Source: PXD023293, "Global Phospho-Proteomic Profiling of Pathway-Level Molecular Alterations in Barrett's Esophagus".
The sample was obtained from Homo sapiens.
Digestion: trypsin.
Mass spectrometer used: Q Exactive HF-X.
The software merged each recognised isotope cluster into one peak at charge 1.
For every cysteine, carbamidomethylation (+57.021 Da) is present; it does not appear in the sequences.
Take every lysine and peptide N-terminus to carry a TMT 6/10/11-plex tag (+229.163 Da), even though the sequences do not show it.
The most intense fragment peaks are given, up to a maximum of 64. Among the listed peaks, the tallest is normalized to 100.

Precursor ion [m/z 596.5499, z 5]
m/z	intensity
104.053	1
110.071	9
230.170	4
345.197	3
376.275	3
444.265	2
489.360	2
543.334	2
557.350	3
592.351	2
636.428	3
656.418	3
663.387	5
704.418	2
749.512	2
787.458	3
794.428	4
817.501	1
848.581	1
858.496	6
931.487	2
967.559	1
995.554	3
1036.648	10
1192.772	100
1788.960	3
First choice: FSMPGFKGEGPEVDVKLPK
Reliability: low
Observed mass: 2977.713 Da
Labelled peaks: [(104.053, "immonium M"), (230.170, "tag ion"), (376.275, "y1+")]